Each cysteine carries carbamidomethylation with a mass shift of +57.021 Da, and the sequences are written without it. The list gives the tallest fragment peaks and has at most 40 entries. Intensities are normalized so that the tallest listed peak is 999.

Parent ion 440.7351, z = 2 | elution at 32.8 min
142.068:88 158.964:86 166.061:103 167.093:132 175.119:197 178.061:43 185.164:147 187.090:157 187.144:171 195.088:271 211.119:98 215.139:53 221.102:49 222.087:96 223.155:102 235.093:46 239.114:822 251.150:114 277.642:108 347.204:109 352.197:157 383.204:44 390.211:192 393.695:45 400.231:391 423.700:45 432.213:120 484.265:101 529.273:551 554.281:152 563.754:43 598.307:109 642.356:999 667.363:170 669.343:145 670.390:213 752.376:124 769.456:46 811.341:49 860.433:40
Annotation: y6 642.356 | b2 239.114 | y5 529.273 | y4 400.231 | y1 175.119 | y7^2 390.211 | b3 352.197 | int(HI) 251.150 | int(HI-CO) 223.155 | a2 211.119 | b2-H2O 221.102 | y4-NH3 383.204
Top candidate: THIEGPAR
P(correct): 99%
Modified residues: none
Molecular formula: C37H61N13O12
Error: -0.7 ppm
Explained intensity: 55%
Backbone bonds with an ion: 5 of 7
Protein's organism: Bdellovibrio bacteriovorus
Neutral mass: 879.456 Da

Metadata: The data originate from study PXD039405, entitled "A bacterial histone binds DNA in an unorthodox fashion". Experimental condition: organism: Bdellovibrio bacteriovorus; material: cells; extract: whole cell extract; method: Q Exactive, HCD, 120 min gradient. Digestion enzyme: trypsin. Method used for fragmentation: HCD.